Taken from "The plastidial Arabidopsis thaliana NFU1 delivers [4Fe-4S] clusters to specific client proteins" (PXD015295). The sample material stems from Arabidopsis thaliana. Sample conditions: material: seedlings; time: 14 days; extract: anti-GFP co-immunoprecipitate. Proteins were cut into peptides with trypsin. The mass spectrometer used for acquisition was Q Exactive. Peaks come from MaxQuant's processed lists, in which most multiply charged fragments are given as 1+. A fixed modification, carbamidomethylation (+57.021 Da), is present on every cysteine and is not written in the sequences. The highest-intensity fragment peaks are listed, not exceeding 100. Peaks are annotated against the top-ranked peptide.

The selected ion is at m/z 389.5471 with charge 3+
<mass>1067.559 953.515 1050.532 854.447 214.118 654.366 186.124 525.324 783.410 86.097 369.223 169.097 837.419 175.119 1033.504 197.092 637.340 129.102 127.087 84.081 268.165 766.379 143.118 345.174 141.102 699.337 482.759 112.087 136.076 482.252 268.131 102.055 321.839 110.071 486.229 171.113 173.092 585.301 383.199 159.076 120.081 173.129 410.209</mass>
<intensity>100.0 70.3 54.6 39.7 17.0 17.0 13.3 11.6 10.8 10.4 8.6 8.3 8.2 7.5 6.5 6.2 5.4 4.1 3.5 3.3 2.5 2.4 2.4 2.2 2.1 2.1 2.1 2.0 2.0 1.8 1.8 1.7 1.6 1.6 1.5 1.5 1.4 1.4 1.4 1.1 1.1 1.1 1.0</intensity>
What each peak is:
E immonium 102.055
R-NH3 immonium 112.087
internal VA-CO 143.118
internal VA 171.113
y1+ 175.119
a2+ 186.124
b2-NH3+ 197.092
b2+ 214.118
y3+ 369.223
y6-H2O++ 383.199
internal AEER 486.229
y4+ 525.324
y5-NH3+ 637.340
y5+ 654.366
y6-NH3+ 766.379
y6+ 783.410
y7-NH3+ 837.419
y7+ 854.447
y8+ 953.515
y9-NH3+ 1050.532
y9+ 1067.559
Candidates, best first:
  VNVAEERPPR - almost certain, 99%
PTMs: none; Molecular formula: C49H83N17O16; Calculated mass: 1165.6204 Da; Share of listed intensity explained: 86%; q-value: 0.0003; Measured neutral mass: 1165.619 Da